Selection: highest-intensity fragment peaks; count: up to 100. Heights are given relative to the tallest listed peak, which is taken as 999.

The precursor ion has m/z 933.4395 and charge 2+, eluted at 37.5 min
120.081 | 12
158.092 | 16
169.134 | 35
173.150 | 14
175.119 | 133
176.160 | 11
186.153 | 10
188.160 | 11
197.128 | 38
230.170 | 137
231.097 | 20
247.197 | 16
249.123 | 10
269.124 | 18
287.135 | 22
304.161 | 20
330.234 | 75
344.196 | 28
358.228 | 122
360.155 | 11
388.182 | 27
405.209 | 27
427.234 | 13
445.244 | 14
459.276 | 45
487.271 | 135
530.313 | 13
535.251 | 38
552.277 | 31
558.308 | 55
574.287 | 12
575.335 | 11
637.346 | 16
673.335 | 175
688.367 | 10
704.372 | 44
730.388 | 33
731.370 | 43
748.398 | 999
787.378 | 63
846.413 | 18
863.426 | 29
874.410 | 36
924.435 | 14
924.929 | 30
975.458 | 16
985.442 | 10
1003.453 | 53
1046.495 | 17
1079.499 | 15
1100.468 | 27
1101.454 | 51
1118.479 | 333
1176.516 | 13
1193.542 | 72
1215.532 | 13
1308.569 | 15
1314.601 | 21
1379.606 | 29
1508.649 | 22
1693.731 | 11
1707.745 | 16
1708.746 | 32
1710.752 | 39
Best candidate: [TMT6plex]-QEADNSEDPVFTER (prob. 99%)
Mods: a TMT 6/10/11-plex tag on the N-terminus | Elemental formula: C75[13C]4H121N20[15N]O31 | Mass error: +0.1 ppm | Cleavages seen: 13 of 13 | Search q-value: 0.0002 | Species: Drosophila melanogaster | Residues whose order the peaks leave open: none
Identified fragments: {"imm F": 120.08, "y1-17": 158.09, "internal-PV-28": 169.13, "y1": 175.12, "internal-PV": 197.13, "intact tag": 230.17, "internal-TE": 231.10, "internal-FT": 249.12, "y2-17": 287.14, "y2": 304.16, "a1": 330.23, "internal-PVF": 344.20, "b1": 358.23, "y3-17": 388.18, "y3": 405.21, "internal-PVFT": 445.24, "a2": 459.28, "b2": 487.27, "a3": 530.31, "y4-17": 535.25, "y4": 552.28, "b3": 558.31, "internal-PVFTE": 574.29, "b4": 673.34, "y6-18": 730.39, "y6-17": 731.37, "y6": 748.40, "b5": 787.38, "a6": 846.41, "y7": 863.43, "b6": 874.41, "p-18^2": 924.44, "p-17^2": 924.93, "a7": 975.46, "b7-18": 985.44, "b7": 1003.45, "y9": 1079.50, "b8-18": 1100.47, "b8-17": 1101.45, "b8": 1118.48, "y10-17": 1176.52, "y10": 1193.54, "b9": 1215.53, "y11": 1308.57, "b10": 1314.60, "y12": 1379.61, "y13": 1508.65}

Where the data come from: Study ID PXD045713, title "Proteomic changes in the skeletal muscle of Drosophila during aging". Taxonomy: Drosophila melanogaster. Experimental condition: run type: fraction series; strain: w1118; material: thorax (skeletal muscle), male; mixed conditions: age 1 week and 8 weeks; fraction: 12. Digestion protease: trypsin. Fragmentation: HCD; instrument: Orbitrap Fusion.